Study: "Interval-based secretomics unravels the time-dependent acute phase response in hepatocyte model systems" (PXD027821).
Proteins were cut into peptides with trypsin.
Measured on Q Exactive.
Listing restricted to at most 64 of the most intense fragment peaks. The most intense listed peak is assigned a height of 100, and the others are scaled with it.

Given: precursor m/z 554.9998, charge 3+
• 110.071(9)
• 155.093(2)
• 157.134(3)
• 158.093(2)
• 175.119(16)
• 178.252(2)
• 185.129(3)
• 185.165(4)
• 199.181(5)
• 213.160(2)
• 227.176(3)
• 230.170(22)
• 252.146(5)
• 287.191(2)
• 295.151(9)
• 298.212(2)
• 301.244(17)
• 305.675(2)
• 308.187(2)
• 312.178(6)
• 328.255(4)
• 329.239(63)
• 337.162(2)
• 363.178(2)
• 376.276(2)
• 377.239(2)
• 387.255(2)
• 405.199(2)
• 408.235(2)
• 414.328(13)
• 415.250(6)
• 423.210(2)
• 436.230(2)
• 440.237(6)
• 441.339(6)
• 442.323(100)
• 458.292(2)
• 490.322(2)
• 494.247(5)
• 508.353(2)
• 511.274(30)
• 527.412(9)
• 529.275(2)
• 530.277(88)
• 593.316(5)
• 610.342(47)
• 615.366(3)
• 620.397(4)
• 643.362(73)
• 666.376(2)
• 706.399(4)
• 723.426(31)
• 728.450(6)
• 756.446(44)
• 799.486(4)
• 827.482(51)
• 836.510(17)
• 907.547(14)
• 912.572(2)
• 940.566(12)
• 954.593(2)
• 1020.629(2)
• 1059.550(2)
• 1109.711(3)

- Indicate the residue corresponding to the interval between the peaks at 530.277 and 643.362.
  The step is 113.085; leucine or isoleucine (L/I) has residue mass 113.084 and matches it.

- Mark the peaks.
  m/z 175.119: y1
m/z 312.178: y2
m/z 440.237: y3
m/z 511.274: y4
m/z 610.342: y5
m/z 305.675: y5^2
m/z 723.426: y6
m/z 836.510: y7
m/z 907.547: y8
m/z 1020.629: y9
m/z 287.191: b1
m/z 415.250: b2
m/z 530.277: b3
m/z 643.362: b4
m/z 756.446: b5
m/z 827.482: b6
m/z 940.566: b7
m/z 158.093: y1-NH3
m/z 295.151: y2-NH3
m/z 423.210: y3-NH3
m/z 494.247: y4-NH3
m/z 593.316: y5-NH3
m/z 706.399: y6-NH3
m/z 387.255: a2
m/z 615.366: a4
m/z 728.450: a5
m/z 799.486: a6
m/z 912.572: a7
m/z 157.134: int. LA-CO
m/z 185.129: int. LA
m/z 185.165: int. IV-CO
m/z 199.181: int. LL-CO
m/z 213.160: int. IV
m/z 227.176: int. LL
m/z 298.212: int. LLA
m/z 337.162: int. AQH
m/z 436.230: int. VAQH
m/z 110.071: Imm-H
m/z 230.170: whole tag

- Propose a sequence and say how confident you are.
    [TMT6plex]-GQDLLALIVAQHR: secure